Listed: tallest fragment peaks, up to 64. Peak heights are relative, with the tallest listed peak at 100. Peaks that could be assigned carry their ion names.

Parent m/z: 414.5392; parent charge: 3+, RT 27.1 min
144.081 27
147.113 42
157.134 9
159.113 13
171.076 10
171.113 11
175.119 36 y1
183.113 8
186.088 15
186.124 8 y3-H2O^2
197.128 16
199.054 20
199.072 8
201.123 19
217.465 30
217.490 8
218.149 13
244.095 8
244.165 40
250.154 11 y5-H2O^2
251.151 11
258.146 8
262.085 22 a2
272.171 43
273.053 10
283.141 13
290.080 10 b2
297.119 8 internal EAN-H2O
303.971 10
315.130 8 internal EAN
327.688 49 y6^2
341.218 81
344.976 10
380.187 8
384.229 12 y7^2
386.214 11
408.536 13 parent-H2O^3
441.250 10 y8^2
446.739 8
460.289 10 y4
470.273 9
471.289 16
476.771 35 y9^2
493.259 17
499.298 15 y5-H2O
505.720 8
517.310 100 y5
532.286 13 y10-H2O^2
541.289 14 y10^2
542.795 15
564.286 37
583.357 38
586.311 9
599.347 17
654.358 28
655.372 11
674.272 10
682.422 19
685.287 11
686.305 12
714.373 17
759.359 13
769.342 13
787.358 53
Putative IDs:
1) C[+57.0215]EANLHGATLR 0.99
Modifications: carbamidomethylation on C1; Chemical formula: C50H84N18O17S; Calculated mass: 1240.5983 Da; Precursor mass error: -2.0 ppm; Backbone bonds with an ion: 8 of 10; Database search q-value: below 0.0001

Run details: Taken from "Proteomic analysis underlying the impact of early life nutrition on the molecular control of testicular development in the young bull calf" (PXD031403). The biological material was derived from Bos taurus. The peptides result from digestion with trypsin. Fragmentation: HCD; instrument: Q Exactive.